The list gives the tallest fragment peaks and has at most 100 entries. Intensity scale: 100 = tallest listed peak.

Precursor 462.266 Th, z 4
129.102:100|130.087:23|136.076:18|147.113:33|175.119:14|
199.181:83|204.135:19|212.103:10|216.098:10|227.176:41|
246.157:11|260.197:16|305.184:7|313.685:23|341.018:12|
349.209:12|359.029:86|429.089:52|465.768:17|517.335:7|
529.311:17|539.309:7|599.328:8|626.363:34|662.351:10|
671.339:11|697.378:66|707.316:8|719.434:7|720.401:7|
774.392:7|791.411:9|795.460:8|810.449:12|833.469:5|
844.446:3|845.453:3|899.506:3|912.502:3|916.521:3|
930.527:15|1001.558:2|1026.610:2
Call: KYKPLNTAPNTTKEIK
Confidence: 90%
Modified residues: none | Molecular formula: C83H140N22O25 | Calculated mass: 1845.0360 Da | Explained intensity: 31% | Backbone bonds with an ion: 7 of 15 | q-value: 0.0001 | Protein: Serine/threonine-protein phosphatase 1 regulatory subunit 10 (Ppp1r10, Q80W00) | Protein positions: 262-277 | Taxon: Mus musculus | Residues the ladder does not order: K1-T7, K13-E14
Fragment ions: y1-H2O 129.10; y1-NH3 130.09; imm. Y 136.08; y1 147.11; y2 260.20; y8++ 465.77; y4 517.34; y6 719.43; b13-H2O++ 720.40; y7 833.47; b8-NH3 899.51; y8-H2O 912.50; b8 916.52; y8 930.53; y9 1001.56

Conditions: Material from Mus musculus was analysed. The sample: material: nuclear extract; extract: GFP-trap immunoprecipitate. Enzyme: trypsin. Spectra were recorded on Q Exactive HF-X using HCD fragmentation.